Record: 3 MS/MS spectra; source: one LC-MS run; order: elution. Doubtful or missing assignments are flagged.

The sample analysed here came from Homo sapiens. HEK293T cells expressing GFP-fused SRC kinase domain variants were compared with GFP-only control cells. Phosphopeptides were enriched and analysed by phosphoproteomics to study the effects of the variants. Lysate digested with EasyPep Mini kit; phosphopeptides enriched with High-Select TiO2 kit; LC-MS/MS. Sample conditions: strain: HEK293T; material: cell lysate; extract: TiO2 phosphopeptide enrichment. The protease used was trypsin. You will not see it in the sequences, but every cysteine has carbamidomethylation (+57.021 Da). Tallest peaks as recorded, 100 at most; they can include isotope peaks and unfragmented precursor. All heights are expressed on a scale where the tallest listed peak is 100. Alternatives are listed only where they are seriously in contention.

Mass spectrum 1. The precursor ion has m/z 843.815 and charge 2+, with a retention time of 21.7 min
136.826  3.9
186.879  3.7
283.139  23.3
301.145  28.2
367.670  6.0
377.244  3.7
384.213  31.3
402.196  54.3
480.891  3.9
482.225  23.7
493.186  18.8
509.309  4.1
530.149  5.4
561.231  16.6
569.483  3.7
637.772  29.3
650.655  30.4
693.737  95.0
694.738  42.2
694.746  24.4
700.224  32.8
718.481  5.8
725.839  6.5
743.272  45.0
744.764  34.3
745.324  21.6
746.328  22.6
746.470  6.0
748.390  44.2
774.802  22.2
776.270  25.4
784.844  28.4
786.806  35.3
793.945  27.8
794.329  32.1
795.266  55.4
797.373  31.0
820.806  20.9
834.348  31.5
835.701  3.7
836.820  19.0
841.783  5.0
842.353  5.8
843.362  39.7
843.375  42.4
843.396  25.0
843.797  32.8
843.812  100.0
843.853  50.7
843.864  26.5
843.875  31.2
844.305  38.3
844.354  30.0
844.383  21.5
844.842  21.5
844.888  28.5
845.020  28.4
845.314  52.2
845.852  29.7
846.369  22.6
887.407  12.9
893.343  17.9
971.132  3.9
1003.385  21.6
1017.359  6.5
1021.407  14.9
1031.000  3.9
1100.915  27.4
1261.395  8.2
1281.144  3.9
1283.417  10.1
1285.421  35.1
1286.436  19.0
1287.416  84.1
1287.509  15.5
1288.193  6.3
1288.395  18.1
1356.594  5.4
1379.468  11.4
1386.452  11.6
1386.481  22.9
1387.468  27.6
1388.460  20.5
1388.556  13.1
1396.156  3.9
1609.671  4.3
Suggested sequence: NSVTPDMM(+15.99)EEM(+15.99)Y(+79.97)K
Assignment confidence: uncertain
Not ruled out: NSVTPDM(+15.99)MEEM(+15.99)Y(+79.97)K - uncertain
Too few site-determining ions to place the modification firmly.
Taxon: Homo sapiens
Peak identities for the first candidate: 283.139 [b3-H2O] | 301.145 [b3] | 402.196 [b4] | 482.225 [b5-NH3] | 693.737 [y10++] | 743.272 [y11++] | 745.324 [b7] | 795.266 [y5] | 843.812 [precursor++] | 1003.385 [b9-H2O] | 1021.407 [b9] | 1285.421 [y9] | 1286.436 [y9 M+1] | 1386.452 [y10]

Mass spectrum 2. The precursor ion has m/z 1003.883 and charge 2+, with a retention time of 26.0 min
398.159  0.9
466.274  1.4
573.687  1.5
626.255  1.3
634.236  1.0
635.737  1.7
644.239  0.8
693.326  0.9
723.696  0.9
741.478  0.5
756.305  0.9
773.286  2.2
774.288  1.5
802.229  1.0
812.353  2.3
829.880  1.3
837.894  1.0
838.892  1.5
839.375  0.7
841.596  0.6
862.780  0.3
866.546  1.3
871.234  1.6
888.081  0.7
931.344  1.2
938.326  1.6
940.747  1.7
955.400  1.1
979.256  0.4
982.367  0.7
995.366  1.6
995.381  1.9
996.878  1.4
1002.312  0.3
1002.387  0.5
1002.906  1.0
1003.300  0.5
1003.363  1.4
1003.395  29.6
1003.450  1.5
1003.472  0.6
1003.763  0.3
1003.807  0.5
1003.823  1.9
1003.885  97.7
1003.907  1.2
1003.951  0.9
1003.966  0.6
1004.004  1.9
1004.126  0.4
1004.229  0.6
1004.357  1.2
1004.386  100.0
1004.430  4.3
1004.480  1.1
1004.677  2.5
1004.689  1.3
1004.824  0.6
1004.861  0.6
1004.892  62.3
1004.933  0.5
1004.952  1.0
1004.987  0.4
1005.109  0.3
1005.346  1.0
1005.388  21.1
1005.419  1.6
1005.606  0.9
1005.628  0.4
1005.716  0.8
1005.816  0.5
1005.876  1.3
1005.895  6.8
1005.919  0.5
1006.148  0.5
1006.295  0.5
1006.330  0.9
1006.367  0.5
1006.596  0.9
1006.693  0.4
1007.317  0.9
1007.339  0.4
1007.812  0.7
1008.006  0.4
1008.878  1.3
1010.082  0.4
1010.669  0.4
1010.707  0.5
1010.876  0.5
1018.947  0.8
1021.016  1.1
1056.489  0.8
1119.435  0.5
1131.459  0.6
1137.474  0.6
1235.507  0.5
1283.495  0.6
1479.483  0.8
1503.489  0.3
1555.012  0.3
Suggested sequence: FSY(+79.97)RENLEDEY(+79.97)EPR
Assignment confidence: favoured
Not ruled out: FS(+79.97)YRENLEDEY(+79.97)EPR - outside chance
Too few site-determining ions to place the modification firmly.
Taxon: Homo sapiens
Peak identities for the first candidate: 634.236 [b4] | 644.239 [y4] | 756.305 [y11-H2O++] | 773.286 [y5] | 774.288 [y5 M+1] | 995.366 [precursor-NH3++] | 1003.885 [precursor++] | 1119.435 [b8]

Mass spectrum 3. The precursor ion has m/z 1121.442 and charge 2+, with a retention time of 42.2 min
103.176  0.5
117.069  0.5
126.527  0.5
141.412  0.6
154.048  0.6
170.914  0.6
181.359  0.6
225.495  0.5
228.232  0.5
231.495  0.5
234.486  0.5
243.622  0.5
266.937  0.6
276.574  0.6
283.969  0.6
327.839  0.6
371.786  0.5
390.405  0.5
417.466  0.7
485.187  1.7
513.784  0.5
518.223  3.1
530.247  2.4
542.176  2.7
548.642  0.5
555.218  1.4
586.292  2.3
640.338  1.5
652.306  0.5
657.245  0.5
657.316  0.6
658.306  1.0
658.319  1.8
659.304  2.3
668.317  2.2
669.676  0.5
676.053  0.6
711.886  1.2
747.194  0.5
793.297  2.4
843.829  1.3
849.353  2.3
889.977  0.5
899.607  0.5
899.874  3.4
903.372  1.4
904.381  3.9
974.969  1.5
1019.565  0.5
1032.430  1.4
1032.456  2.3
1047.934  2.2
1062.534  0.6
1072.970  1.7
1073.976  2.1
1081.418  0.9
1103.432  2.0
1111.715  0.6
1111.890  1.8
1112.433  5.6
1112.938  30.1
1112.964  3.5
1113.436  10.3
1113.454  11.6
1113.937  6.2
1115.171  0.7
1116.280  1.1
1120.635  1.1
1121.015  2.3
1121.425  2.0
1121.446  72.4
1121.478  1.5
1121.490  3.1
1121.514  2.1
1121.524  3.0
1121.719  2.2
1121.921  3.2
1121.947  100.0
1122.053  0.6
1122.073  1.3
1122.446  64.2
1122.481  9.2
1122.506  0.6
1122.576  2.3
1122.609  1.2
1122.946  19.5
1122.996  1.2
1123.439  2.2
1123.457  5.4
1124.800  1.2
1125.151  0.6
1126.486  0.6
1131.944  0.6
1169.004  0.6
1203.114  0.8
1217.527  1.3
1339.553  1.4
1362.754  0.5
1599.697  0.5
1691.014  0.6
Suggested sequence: EGEELVMDEEAY(+79.97)VLY(+79.97)HR
Assignment confidence: probable
Not ruled out: -
Mods: phosphorylation on Y12 and phosphorylation on Y15 | Monoisotopic mass: 2240.8738 Da | Share of listed intensity explained: 30% | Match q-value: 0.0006 | Taxon: Homo sapiens
Peak identities: 555.218 [y3] | 657.316 [b6] | 793.297 [y11++] | 903.372 [b8] | 1032.430 [b9] | 1047.934 [y16-H2O++] | 1081.418 [y7] | 1112.433 [precursor-H2O++] | 1112.938 [precursor-NH3++] | 1113.436 [precursor-NH3++ M+1] | 1113.937 [precursor-NH3++ M+2] | 1121.446 [precursor++]